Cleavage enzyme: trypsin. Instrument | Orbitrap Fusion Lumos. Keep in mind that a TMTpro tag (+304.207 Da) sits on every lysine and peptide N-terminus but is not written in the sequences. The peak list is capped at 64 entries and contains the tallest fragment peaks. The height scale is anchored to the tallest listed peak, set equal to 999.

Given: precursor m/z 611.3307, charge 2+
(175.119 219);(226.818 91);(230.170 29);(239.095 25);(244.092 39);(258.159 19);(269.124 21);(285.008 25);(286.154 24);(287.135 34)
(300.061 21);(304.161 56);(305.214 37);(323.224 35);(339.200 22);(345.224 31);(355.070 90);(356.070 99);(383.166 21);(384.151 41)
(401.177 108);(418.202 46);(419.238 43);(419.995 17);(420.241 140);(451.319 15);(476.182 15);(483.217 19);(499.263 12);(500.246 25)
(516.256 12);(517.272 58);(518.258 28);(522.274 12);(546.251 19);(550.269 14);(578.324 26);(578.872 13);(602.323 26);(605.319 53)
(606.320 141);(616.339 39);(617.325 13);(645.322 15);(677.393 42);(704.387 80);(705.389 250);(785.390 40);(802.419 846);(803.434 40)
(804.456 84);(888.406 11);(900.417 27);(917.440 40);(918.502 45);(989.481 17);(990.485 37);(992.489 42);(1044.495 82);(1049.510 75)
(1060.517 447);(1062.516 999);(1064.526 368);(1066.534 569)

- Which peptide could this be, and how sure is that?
  DWVVNER
P(correct): 0.99
Other possibilities: none

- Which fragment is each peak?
  175.119 is y1, 304.161 is y2, 418.202 is y3, 517.272 is y4, 616.339 is y5, 802.419 is y6, 420.241 is b1, 606.320 is b2, 705.389 is b3, 804.456 is b4, 918.502 is b5, 286.154 is y2-H2O, 287.135 is y2-NH3, 401.177 is y3-NH3, 499.263 is y4-H2O, 500.246 is y4-NH3, 785.390 is y6-NH3, 578.324 is a2, 677.393 is a3, 602.323 is precursor-H2O++, 305.214 is whole tag

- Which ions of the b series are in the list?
  b1, b2, b3, b4 and b5.

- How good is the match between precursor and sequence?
  Calculated m/z: 611.3310; error: -0.5 ppm.

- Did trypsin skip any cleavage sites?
  None present.